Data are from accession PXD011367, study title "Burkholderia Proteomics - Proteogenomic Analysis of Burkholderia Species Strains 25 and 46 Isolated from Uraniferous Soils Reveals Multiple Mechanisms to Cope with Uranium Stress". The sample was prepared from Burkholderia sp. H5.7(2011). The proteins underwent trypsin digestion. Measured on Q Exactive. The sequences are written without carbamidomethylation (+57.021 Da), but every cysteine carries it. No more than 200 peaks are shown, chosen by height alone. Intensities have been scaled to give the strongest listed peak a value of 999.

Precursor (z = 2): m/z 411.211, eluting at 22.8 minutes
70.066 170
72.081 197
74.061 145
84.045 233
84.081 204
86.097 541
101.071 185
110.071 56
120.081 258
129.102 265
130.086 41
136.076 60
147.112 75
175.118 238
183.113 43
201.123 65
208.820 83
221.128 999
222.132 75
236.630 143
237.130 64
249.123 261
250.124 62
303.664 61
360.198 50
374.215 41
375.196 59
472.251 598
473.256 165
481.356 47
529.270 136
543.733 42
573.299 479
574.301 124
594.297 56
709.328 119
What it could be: {"TFTPAER": "fairly high, 95%"}
Modifications: none
Backbone bonds with an ion: 4 of 6
Measured neutral mass: 820.407 Da
Residues whose order the peaks leave open: T1-F2, A5-E6
Assignments:
mz,ion
70.066,Imm-P
74.061,a1
84.045,Imm-E-18
120.081,Imm-F
175.118,y1
221.128,a2
222.132,a2 iso1
236.630,y4^2+
237.130,y4^2+ iso1
249.123,b2
250.124,b2 iso1
375.196,y3
472.251,y4
473.256,y4 iso1
573.299,y5
574.301,y5 iso1